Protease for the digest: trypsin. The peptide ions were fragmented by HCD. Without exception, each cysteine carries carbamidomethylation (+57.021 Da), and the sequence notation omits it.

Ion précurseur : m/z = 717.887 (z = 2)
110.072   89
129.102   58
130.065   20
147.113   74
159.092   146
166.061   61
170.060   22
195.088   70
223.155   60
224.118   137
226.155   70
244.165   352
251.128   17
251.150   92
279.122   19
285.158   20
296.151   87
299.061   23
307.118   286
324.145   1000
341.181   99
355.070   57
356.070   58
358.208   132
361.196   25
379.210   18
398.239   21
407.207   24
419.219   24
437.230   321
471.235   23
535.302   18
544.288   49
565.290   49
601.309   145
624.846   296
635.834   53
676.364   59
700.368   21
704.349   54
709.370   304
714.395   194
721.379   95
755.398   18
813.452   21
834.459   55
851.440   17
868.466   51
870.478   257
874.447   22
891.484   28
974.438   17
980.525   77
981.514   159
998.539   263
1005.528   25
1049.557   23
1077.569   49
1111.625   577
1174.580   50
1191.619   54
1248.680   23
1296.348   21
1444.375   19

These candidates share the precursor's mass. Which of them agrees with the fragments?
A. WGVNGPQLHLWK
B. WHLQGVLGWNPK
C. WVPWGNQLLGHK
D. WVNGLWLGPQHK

The answer is B. The b and y ions that match come to 3 for A, 21 for B, 3 for C and 3 for D.

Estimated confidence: secure
Identified fragments: 110.072 immonium H, 129.102 y_1-H2O, 147.113 y_1, 159.092 immonium W, 223.155 HL-CO internal, 226.155 y_2-H2O, 244.165 y_2, 251.150 HL internal, 285.158 QGV internal, 296.151 a_2, 324.145 b_2, 341.181 y_3-NH3, 358.208 y_3, 361.196 b_6²⁺, 379.210 HLQ internal, 398.239 LQGV internal, 419.219 b_3-H2O, 437.230 b_3, 471.235 LGWN internal, 544.288 y_4, 565.290 b_4, 601.309 y_5, 624.846 y_11²⁺, 635.834 b_11-H2O²⁺, 704.349 b_6-NH3, 709.370 precursor-NH3²⁺, 714.395 y_6, 721.379 b_6, 813.452 y_7, 834.459 b_7, 870.478 y_8, 874.447 b_8-NH3, 891.484 b_8, 981.514 y_9-NH3, 998.539 y_9, 1077.569 b_9, 1111.625 y_10, 1174.580 b_10-NH3, 1191.619 b_10, 1248.680 y_11